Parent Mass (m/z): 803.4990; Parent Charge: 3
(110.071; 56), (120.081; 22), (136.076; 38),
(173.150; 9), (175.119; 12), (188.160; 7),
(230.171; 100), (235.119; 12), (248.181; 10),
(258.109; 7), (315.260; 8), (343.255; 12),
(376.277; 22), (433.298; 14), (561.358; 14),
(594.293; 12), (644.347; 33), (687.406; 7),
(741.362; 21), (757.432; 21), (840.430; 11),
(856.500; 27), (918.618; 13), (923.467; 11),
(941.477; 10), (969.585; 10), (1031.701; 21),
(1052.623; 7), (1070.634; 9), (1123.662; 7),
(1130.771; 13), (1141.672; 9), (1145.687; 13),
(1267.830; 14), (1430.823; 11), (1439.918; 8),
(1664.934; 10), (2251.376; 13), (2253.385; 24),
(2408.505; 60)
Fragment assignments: y1 = 376.277, y2 = 433.298, y3 = 561.358, y4 = 918.618, y5 = 1031.701, y6 = 1130.771, y7 = 1267.830, y9 = 1439.918, b1 = 343.255, b4 = 644.347, b5 = 757.432, b6 = 856.500, b7 = 969.585, b8 = 1070.634, b9 = 1141.672, b8-H2O = 1052.623, b9-H2O = 1123.662, a1 = 315.260, p = 2408.505, imm H = 110.071, intact tag = 230.171
Shortlist:
* [+229.1629]-LGEDIVITAHVLK[+229.1629]QGK[+229.1629]	very high, 99%
Formula: C101[13C]12H193N24[15N]3O29 | Calculated monoisotopic mass: 2407.4771 Da | Precursor error: -0.8 ppm | Share of listed intensity explained: 65% | Organism: Homo sapiens | Order not shown by the fragments: G2-D4

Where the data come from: Sample species: Homo sapiens. The sample: strain: iPSC line with NKX2-1 GFP and SFTPC tdTomato reporters; material: iPSC-derived alveolar epithelial type 2 cells; genotype: doxycycline-inducible KRAS G12D in AAVS1; extract: whole proteome; tmt mix: doxycycline vs vehicle. Enzyme used for proteolysis: trypsin. Acquired on Q Exactive HF-X. Charge deconvolution was applied to those fragments whose charge was readable.